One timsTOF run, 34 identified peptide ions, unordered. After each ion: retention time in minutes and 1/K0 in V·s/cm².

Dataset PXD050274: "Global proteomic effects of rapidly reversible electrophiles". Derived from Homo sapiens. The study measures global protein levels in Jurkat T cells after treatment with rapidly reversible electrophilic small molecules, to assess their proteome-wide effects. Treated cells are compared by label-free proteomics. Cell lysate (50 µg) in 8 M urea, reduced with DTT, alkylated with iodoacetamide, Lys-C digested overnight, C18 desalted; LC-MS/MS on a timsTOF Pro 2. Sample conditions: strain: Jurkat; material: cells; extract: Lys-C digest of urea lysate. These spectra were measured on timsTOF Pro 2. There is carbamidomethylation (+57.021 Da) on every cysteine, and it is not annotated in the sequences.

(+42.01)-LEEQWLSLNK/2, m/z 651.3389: 34.7 min, 1/K0 0.929
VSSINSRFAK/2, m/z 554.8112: 19.1 min, 1/K0 0.882
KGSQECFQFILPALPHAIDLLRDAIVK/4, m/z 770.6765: 52.2 min, 1/K0 0.965
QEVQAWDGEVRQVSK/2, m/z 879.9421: 25.7 min, 1/K0 1.055
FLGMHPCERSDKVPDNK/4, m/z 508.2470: 21.3 min, 1/K0 0.825
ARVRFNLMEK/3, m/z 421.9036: 24.2 min, 1/K0 0.716
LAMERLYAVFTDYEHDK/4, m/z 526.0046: 40.4 min, 1/K0 0.791
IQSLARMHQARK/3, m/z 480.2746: 14.4 min, 1/K0 0.719
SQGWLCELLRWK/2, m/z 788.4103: 45.2 min, 1/K0 1.057
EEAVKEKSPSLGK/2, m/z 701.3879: 15.6 min, 1/K0 0.952
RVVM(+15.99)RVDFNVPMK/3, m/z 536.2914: 26.8 min, 1/K0 0.832
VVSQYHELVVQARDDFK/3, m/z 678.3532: 29.9 min, 1/K0 0.927
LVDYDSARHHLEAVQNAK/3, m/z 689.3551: 24.8 min, 1/K0 0.908
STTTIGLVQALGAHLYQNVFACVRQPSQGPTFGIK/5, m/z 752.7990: 51.2 min, 1/K0 0.924
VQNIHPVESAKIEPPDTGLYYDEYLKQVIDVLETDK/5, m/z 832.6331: 48.2 min, 1/K0 1.048
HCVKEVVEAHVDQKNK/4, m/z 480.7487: 17.0 min, 1/K0 0.768
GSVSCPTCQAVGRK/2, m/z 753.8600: 16.7 min, 1/K0 0.991
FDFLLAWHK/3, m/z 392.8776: 41.8 min, 1/K0 0.712
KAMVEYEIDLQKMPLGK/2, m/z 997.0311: 34.2 min, 1/K0 1.191
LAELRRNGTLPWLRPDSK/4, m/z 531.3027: 29.4 min, 1/K0 0.859
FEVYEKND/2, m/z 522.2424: 23.2 min, 1/K0 0.818
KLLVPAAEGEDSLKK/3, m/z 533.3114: 24.1 min, 1/K0 0.849
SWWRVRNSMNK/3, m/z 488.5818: 24.0 min, 1/K0 0.733
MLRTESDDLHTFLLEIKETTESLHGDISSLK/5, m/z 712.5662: 47.8 min, 1/K0 0.921
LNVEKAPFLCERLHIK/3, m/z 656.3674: 30.4 min, 1/K0 0.925
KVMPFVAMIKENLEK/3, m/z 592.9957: 38.3 min, 1/K0 0.856
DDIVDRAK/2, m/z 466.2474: 17.6 min, 1/K0 0.795
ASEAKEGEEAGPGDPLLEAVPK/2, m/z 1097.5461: 32.1 min, 1/K0 1.192
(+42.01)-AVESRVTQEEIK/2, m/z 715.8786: 25.9 min, 1/K0 0.995
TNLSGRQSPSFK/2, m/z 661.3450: 19.0 min, 1/K0 0.939
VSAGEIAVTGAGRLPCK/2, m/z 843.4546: 27.5 min, 1/K0 1.127
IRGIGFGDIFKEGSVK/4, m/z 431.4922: 34.9 min, 1/K0 0.716
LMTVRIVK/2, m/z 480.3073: 25.5 min, 1/K0 0.828
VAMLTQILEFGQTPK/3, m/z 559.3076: 46.8 min, 1/K0 0.808